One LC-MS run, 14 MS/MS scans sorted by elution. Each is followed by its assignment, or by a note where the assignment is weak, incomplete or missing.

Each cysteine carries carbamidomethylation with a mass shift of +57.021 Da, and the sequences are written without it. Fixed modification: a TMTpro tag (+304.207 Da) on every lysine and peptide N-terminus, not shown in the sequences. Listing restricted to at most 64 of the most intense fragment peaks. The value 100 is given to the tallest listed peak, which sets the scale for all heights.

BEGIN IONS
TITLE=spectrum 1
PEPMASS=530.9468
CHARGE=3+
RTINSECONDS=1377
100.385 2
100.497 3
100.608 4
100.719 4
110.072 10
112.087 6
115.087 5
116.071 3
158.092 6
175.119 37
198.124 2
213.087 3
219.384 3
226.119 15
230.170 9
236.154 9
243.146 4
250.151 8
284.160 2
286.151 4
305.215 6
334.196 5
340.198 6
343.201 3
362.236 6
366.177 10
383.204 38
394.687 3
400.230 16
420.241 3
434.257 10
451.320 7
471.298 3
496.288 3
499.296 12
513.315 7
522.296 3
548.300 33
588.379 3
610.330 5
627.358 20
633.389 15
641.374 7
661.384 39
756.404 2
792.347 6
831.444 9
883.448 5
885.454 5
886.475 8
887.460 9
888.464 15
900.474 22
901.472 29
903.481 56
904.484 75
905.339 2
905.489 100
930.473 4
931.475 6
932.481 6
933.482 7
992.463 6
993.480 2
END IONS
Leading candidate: GHVSLSEEQGSR selected as M+1, 50%
Measured neutral mass: 1589.819 Da (M+1 peak)
Peaks accounted for:
175.119  y1+
499.296  b2+
434.257  b6-H2O++
110.072  imm(H)
250.151  b2++
158.092  y1-NH3+
305.215  cleaved tag
112.087  imm(R-NH3)
362.236  b1+
792.347  y7+
992.463  y9+
334.196  b4-H2O++
343.201  b4++
471.298  a2+

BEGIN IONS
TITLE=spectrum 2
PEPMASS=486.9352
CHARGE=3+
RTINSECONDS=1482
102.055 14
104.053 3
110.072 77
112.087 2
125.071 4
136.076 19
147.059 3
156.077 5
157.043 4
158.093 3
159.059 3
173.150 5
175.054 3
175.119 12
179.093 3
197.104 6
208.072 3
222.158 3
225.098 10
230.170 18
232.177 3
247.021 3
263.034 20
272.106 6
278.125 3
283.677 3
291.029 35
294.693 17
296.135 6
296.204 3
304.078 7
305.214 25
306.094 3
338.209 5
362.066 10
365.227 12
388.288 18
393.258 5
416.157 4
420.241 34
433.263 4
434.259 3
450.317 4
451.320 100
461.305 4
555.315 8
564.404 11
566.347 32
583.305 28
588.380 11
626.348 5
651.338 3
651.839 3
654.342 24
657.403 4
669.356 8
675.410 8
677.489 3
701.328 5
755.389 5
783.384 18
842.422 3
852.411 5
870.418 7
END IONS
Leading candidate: DYAESHK selected as M+1, 98%
Modified residues: only the fixed ones
Intensity explained: 60%
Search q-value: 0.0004
Measured neutral mass: 1457.784 Da (M+1 peak)
Stretches of unproven order: none
Peaks accounted for:
451.320  y1+
110.072  imm(H)
420.241  b1+
583.305  b2+
305.214  cleaved tag
654.342  b3+
136.076  imm(Y)
783.384  b4+
294.693  y2++
102.055  imm(E)
588.380  y2+
225.098  SH internal
555.315  a2+
675.410  y3+
870.418  b5+
197.104  SH-CO internal
338.209  y3++
626.348  a3+
755.389  a4+
852.411  b5-H2O+
657.403  y3-H2O+
842.422  a5+

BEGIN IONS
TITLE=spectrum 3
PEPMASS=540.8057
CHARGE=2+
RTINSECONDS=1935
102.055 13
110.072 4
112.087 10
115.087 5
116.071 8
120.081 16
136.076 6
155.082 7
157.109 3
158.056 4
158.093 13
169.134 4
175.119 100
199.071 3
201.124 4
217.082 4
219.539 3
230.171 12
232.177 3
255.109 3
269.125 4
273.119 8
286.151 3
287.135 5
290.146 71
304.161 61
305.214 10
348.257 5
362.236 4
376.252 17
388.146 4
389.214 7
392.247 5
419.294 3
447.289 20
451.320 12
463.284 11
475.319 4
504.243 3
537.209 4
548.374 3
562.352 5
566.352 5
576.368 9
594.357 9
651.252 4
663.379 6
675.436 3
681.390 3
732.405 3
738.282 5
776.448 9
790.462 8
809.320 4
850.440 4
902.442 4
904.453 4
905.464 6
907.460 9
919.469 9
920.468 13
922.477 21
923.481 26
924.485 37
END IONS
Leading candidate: ASIVDDR selected as M+1, 85% or GLTVDDR selected as M+1, 10%
The fragments do not clearly separate these candidates.
Modified residues: only the fixed ones
Intensity explained: 40%
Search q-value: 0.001
Measured neutral mass: 1079.597 Da (M+1 peak)
Stretches of unproven order: none
Peaks accounted for, taking the likeliest candidate:
175.119  y1+
290.146  y2+
376.252  b1+
158.093  y1-NH3+
463.284  b2+
112.087  imm(R-NH3)
305.214  cleaved tag
576.368  b3+
273.119  y2-NH3+
790.462  b5+
348.257  a1+
388.146  y3-NH3+
548.374  a3+
157.109  y1-H2O+
675.436  b4+
504.243  y4+

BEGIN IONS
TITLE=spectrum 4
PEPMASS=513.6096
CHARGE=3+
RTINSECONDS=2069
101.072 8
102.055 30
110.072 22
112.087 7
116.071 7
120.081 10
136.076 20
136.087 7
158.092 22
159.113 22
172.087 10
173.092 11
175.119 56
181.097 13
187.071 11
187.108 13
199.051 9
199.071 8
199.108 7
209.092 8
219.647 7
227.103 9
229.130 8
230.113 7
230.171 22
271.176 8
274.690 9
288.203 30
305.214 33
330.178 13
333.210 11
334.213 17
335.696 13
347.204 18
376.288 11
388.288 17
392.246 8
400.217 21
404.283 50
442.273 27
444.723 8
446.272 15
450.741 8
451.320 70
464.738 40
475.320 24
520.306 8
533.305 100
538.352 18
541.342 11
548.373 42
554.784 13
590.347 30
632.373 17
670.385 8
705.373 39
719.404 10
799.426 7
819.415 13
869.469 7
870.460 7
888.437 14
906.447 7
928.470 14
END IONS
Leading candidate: VADDNSVSVTAR selected as M+1, 99%
Modified residues: only the fixed ones
Intensity explained: 42%
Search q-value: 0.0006
Measured neutral mass: 1537.807 Da (M+1 peak)
Stretches of unproven order: T10-A11
Peaks accounted for:
533.305  y5+
175.119  y1+
404.283  b1+
705.373  b4+
305.214  cleaved tag
590.347  b3+
475.320  b2+
158.092  y1-NH3+
347.204  y3+
632.373  y6+
446.272  y4+
888.437  b6-H2O+
819.415  b5+
330.178  y3-NH3+
376.288  a1+
719.404  y7+
229.130  y2-NH3+
112.087  imm(R-NH3)
906.447  b6+

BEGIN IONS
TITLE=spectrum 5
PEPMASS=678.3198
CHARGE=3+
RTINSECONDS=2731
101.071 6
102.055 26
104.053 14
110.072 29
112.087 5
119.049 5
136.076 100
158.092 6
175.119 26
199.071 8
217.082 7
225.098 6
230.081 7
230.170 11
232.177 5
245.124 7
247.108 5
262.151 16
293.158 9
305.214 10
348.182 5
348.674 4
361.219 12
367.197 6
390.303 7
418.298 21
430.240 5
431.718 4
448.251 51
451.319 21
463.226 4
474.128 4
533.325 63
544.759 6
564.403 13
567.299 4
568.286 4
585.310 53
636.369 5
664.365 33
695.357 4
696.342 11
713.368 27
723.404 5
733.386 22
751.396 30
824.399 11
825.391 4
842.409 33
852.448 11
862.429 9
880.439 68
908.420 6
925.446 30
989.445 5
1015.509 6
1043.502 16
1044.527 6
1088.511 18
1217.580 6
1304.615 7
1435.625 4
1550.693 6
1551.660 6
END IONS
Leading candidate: IDMSEYM(ox)EQHSVSR selected as M+1, 99%
Modified residues: oxidation on M7
Intensity explained: 87%
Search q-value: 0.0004
Measured neutral mass: 2031.938 Da (M+1 peak)
Stretches of unproven order: none
Peaks accounted for:
136.076  imm(Y)
880.439  b5+
533.325  b2+
585.310  y5+
448.251  y4+
842.409  y7+
664.365  b3+
925.446  y8-CH4SO+
751.396  b4+
110.072  imm(H)
713.368  y6+
102.055  imm(E)
175.119  y1+
733.386  b4-H2O+
418.298  b1+
1088.511  y9-CH4SO+
262.151  y2+
1043.502  b6+
104.053  imm(M)
361.219  y3+
852.448  a5+
696.342  y6-NH3+
824.399  y7-H2O+
305.214  cleaved tag
293.158  y5++
862.429  b5-H2O+
199.071  SE-H2O internal
245.124  y2-NH3+
217.082  SE internal
390.303  a1+
1015.509  a6+
101.071  imm(Q)
158.092  y1-NH3+
225.098  HS internal
723.404  a4+
636.369  a3+
112.087  imm(R-NH3)
348.182  y6-H2O++
430.240  y4-H2O+
989.445  y8+
568.286  y5-NH3+
825.391  y7-NH3+
1435.625  y12-CH4SO+
695.357  y6-H2O+
567.299  y5-H2O+
348.674  y6-NH3++

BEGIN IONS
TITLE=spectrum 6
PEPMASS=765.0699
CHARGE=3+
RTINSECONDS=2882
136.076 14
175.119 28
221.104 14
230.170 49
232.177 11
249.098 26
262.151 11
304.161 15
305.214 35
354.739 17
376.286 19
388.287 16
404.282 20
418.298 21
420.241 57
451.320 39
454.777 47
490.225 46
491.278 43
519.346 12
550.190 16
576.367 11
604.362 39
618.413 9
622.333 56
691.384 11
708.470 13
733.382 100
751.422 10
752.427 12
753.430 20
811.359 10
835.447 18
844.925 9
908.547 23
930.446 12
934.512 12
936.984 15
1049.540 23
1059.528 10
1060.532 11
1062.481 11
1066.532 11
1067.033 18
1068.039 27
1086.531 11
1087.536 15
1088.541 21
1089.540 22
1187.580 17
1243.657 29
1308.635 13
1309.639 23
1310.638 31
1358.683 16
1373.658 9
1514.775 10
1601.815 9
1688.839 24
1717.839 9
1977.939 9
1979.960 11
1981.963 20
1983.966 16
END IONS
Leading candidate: DAISSGVDGYDAETRK selected as M+1, 99%
Modified residues: only the fixed ones
Intensity explained: 41%
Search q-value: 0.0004
Measured neutral mass: 2292.188 Da (M+1 peak)
Stretches of unproven order: G9-D11, A12-E13, T14-R15
Peaks accounted for:
420.241  b1+
622.333  y8++
454.777  y5++
491.278  b2+
451.320  y1+
604.362  b3+
305.214  cleaved tag
1243.657  y8+
1688.839  y13+
1049.540  b8+
908.547  y5+
835.447  b6+
354.739  y3++
1358.683  y9+
936.984  y15++
136.076  imm(Y)
708.470  y3+
934.512  b7+
576.367  a3+
1514.775  y11+
1601.815  y12+
844.925  y13++

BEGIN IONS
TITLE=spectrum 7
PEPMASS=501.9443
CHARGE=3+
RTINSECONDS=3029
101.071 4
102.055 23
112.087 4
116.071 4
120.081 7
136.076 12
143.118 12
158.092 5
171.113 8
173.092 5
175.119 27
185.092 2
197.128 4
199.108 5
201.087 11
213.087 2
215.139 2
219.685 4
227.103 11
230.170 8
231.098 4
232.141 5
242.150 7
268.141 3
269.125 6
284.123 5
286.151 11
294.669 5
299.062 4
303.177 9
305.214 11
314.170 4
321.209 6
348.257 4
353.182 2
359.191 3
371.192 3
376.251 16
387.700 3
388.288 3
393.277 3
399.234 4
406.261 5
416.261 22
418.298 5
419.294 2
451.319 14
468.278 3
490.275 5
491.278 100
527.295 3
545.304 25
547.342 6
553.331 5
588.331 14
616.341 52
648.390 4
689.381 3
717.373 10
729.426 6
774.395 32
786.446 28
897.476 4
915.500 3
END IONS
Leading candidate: ADPEGLAEIQR selected as M+1, 99%
Modified residues: only the fixed ones
Intensity explained: 78%
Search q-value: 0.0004
Measured neutral mass: 1502.811 Da (M+1 peak)
Stretches of unproven order: none
Peaks accounted for:
491.278  b2+
616.341  y5+
774.395  b5+
786.446  y7+
175.119  y1+
545.304  y4+
102.055  imm(E)
416.261  y3+
376.251  b1+
588.331  b3+
143.118  GL-CO internal
305.214  cleaved tag
286.151  y2-NH3+
227.103  PE internal
201.087  AE internal
717.373  b4+
303.177  y2+
171.113  GL internal
242.150  IQ internal
729.426  y6+
284.123  PEG internal
173.092  AE-CO internal
199.108  PE-CO internal
158.092  y1-NH3+
897.476  y8-H2O+
314.170  LAE internal
399.234  y3-NH3+
101.071  imm(Q)
112.087  imm(R-NH3)
348.257  a1+
371.192  EIQ internal
689.381  a4+
527.295  y4-H2O+
185.092  DP-CO internal
353.182  EIQ-H2O internal
213.087  DP internal

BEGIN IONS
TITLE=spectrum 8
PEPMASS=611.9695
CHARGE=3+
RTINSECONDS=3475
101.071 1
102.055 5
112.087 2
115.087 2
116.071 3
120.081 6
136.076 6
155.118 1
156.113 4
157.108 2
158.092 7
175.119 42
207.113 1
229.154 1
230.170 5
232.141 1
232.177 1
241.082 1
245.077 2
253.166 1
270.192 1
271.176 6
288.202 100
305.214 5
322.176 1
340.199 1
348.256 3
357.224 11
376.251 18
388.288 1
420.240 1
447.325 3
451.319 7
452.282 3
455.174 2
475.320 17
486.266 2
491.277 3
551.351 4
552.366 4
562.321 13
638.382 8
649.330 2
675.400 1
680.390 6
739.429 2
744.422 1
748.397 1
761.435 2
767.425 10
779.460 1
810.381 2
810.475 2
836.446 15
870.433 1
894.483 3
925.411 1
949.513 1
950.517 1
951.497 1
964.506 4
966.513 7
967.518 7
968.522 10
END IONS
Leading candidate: DAALSFN(deam)GTQYEGR, 90%
Modified residues: deamidation on N7
Intensity explained: 25%
Measured neutral mass: 1832.887 Da
Stretches of unproven order: S5-F6, G8-E12
Peaks accounted for:
175.119  y1+
562.321  b3+
158.092  y1-NH3+
120.081  imm(F)
136.076  imm(Y)
102.055  imm(E)
305.214  cleaved tag
491.277  b2+
112.087  imm(R-NH3)
810.381  y7+
157.108  y1-H2O+
420.240  b1+
675.400  b4+
744.422  b5-H2O+
232.141  y2+
101.071  imm(Q)
925.411  y8+

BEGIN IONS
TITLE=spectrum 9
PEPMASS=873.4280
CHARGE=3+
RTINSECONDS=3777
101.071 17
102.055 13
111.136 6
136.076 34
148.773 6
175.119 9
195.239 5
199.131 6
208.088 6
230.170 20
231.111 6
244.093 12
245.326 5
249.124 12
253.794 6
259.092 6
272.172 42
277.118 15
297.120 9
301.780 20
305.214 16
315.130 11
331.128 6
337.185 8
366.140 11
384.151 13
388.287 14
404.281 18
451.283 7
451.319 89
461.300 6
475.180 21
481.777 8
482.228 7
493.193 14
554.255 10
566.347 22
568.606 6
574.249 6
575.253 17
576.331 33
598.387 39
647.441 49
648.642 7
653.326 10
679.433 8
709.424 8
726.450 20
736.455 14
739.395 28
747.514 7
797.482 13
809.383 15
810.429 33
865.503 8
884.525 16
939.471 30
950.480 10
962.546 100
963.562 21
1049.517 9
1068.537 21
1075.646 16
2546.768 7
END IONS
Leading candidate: VGDYAEESNEGDYSAQFK selected as M+1, 95%
Modified residues: only the fixed ones
Intensity explained: 39%
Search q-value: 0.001
Measured neutral mass: 2617.262 Da (M+1 peak)
Stretches of unproven order: E7-Y13
Peaks accounted for:
451.319  y1+
598.387  y2+
136.076  imm(Y)
576.331  b3+
810.429  b5+
939.471  b6+
739.395  b4+
726.450  y3+
404.281  b1+
101.071  imm(Q)
305.214  cleaved tag
884.525  y5+
493.193  YAEE internal
797.482  y4+
102.055  imm(E)
709.424  y3-NH3+
461.300  b2+

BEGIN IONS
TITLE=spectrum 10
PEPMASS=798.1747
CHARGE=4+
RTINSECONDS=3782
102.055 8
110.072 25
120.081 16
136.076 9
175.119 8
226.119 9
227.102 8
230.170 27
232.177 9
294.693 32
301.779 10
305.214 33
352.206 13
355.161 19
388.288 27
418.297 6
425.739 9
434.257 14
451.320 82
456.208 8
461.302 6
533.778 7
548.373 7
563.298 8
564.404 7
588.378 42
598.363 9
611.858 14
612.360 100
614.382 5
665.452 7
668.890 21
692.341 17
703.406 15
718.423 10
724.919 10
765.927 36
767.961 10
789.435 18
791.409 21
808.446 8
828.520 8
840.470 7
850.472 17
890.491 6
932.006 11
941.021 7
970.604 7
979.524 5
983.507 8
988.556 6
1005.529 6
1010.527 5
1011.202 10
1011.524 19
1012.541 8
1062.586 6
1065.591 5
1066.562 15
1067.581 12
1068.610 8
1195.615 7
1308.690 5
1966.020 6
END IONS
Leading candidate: EEEVKPQETTTLESEFDHK selected as M+1, 99%
Modified residues: only the fixed ones
Intensity explained: 61%
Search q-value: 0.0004
Measured neutral mass: 3188.670 Da (M+1 peak)
Stretches of unproven order: P6-Q7, L12-E13
Peaks accounted for:
612.360  b5++
451.320  y1+
588.378  y2+
305.214  cleaved tag
294.693  y2++
110.072  imm(H)
791.409  b4+
355.161  PQE internal
789.435  b8++
692.341  b3+
850.472  y4+
120.081  imm(F)
1066.562  y6+
703.406  y3+
434.257  b1+
352.206  y3++
932.006  b11-H2O++
724.919  b7++
226.119  PQ internal
425.739  y4++
102.055  imm(E)
563.298  b2+
456.208  PQET internal
941.021  b11++
533.778  y6++
890.491  b10++
988.556  b12-H2O++
979.524  y5+
1308.690  y8+

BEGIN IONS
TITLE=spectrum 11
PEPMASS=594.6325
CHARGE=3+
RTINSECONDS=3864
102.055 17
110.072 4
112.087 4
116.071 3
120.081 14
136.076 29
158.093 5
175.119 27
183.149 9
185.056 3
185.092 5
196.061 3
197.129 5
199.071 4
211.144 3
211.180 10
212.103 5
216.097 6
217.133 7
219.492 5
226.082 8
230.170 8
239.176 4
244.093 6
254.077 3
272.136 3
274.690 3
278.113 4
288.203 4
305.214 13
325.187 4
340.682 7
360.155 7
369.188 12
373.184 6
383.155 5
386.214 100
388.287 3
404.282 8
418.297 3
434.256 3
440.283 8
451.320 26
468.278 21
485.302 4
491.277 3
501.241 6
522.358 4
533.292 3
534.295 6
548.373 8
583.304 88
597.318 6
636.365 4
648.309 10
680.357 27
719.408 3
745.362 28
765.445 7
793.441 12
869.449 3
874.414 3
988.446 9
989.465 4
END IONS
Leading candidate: YDPINEPFDPNR selected as M+1, 99%
Modified residues: only the fixed ones
Intensity explained: 73%
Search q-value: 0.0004
Measured neutral mass: 1780.876 Da (M+1 peak)
Stretches of unproven order: N5-E6, P10-N11
Peaks accounted for:
386.214  y3+
583.304  b2+
136.076  imm(Y)
745.362  y6+
680.357  b3+
175.119  y1+
468.278  b1+
102.055  imm(E)
120.081  imm(F)
305.214  cleaved tag
369.188  y3-NH3+
793.441  b4+
648.309  y5+
988.446  y8+
183.149  PI-CO internal
226.082  NE-H2O internal
440.283  a1+
360.155  PFD internal
765.445  a4+
216.097  NE-CO internal
244.093  NE internal
373.184  y6++
501.241  y4+
212.103  PN internal
158.093  y1-NH3+
325.187  PIN internal
112.087  imm(R-NH3)
211.144  PI internal
272.136  y2-NH3+

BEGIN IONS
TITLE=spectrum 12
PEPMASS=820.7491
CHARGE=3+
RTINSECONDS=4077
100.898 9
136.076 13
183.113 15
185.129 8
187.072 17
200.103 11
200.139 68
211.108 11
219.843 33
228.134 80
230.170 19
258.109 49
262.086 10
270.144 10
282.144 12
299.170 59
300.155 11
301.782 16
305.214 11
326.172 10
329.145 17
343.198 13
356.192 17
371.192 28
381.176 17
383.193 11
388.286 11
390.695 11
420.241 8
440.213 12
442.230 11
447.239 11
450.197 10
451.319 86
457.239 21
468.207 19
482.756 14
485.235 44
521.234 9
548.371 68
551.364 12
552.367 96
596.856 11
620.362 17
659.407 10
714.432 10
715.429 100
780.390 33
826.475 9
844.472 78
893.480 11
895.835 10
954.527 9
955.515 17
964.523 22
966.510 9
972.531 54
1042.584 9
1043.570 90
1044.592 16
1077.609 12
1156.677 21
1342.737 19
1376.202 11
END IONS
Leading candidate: DTVCIALADETCEEPK selected as M+1, 99%
Modified residues: only the fixed ones
Intensity explained: 18%
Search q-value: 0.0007
Measured neutral mass: 2459.225 Da (M+1 peak)
Stretches of unproven order: T2-V3, A8-T11, C12-E14
Peaks accounted for:
451.319  y1+
548.371  y2+
780.390  b4+
964.523  b6+
620.362  b3+
1077.609  b7+
305.214  cleaved tag
893.480  b5+
659.407  y3-H2O+
966.510  y5+
420.241  b1+

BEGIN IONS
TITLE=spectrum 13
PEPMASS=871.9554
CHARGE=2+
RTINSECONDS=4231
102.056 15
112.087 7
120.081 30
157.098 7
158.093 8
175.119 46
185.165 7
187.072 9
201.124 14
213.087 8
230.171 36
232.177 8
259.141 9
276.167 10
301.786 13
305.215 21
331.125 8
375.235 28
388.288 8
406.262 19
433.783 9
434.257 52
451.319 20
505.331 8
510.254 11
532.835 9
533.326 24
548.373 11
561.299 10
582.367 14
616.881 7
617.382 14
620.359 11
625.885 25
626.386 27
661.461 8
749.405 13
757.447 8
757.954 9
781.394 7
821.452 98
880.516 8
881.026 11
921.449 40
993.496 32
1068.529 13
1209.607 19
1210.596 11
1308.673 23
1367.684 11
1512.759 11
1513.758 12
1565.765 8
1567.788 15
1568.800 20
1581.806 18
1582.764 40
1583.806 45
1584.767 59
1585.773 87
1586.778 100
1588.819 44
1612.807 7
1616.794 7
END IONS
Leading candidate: EVSEGDFLGEVTR selected as M+1, 99%
Modified residues: only the fixed ones
Intensity explained: 38%
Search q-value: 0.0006
Measured neutral mass: 1741.896 Da (M+1 peak)
Stretches of unproven order: G5-D6, F7-L8, G9-E10
Peaks accounted for:
821.452  y7+
434.257  b1+
175.119  y1+
921.449  b6+
993.496  y9+
120.081  imm(F)
375.235  y3+
533.326  b2+
305.215  cleaved tag
1568.800  b12+ isotope
406.262  a1+
102.056  imm(E)
1567.788  b12+
749.405  b4+
620.359  b3+
561.299  y5+
276.167  y2+
259.141  y2-NH3+
158.093  y1-NH3+
505.331  a2+
112.087  imm(R-NH3)

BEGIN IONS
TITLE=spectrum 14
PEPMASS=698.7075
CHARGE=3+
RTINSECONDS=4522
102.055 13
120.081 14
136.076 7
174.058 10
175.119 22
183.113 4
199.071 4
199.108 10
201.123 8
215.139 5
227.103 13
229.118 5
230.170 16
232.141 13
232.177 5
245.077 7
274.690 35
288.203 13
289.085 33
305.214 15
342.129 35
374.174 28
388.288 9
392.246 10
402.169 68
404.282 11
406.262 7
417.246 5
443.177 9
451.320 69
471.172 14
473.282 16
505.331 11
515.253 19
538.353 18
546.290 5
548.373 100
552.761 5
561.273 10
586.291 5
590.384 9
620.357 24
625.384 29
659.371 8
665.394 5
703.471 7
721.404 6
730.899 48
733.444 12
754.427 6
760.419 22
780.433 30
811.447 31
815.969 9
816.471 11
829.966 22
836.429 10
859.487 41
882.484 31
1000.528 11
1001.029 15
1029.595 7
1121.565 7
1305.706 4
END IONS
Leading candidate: SLDTDNNGIVTLEELR selected as M+1, 98%
Modified residues: only the fixed ones
Intensity explained: 19%
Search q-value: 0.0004
Measured neutral mass: 2093.101 Da (M+1 peak)
Stretches of unproven order: G8-I9
Peaks accounted for:
859.487  y7+
620.357  b3+
760.419  y6+
175.119  y1+
305.214  cleaved tag
288.203  y2+
102.055  imm(E)
505.331  b2+
836.429  b5+
392.246  b1+
659.371  y5+
1029.595  y9+
721.404  b4+
546.290  y4+
417.246  y3+

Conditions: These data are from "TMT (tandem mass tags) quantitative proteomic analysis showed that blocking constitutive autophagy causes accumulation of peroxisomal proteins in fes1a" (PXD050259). The analysed material came from Arabidopsis thaliana. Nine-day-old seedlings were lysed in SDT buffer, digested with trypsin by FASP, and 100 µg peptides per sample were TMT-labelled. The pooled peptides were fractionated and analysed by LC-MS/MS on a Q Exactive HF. Recorded for this sample: material: seedlings; medium: MS solid medium. Enzymatic digestion was performed using trypsin. Measured on Q Exactive HF (HCD).